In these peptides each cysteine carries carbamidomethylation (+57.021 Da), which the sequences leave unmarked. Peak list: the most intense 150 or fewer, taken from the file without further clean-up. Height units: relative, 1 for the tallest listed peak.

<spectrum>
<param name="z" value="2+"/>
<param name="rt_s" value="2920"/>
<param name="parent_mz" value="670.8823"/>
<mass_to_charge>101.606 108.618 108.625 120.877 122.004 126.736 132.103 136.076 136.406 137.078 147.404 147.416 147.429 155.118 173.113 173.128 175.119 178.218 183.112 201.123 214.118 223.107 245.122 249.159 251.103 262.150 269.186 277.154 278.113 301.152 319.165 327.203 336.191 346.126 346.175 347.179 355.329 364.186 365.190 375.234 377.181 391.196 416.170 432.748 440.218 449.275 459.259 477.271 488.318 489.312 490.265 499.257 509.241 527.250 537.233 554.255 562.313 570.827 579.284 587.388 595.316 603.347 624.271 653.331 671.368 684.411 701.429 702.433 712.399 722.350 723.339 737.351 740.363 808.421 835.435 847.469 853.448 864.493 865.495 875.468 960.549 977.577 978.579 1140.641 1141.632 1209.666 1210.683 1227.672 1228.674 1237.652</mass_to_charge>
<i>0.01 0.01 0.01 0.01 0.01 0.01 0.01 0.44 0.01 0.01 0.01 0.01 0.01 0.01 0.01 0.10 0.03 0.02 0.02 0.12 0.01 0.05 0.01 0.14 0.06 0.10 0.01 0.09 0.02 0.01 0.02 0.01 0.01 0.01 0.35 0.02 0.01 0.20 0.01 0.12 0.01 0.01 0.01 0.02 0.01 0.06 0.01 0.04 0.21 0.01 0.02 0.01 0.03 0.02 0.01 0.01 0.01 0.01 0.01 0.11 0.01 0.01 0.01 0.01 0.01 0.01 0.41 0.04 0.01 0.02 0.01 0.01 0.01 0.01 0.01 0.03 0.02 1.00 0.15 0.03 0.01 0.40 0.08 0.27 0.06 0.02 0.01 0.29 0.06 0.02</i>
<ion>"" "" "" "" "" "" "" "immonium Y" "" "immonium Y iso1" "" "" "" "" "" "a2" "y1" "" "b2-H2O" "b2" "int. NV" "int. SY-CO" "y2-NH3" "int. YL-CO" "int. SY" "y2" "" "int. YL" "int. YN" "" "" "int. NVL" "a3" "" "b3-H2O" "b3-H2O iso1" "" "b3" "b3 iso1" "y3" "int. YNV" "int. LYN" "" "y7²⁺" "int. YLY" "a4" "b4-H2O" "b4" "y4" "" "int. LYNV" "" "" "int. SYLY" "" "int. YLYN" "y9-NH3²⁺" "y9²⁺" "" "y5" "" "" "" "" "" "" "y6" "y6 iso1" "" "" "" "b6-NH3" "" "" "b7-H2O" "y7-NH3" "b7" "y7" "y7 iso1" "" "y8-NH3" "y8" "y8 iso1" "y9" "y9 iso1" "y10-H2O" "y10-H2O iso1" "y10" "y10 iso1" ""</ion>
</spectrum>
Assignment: ISYLYNVLLSR
P(correct): 0.99
Mods: none | Monoisotopic mass: 1339.7500 Da | Error: +0.0 ppm | Share of listed intensity explained: 94% | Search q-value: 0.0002

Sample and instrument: Sample details: run type: standard; material: synthetic tryptic peptide pool. Setup: Orbitrap Fusion ETD, HCD. Sample: chemically synthesised peptides.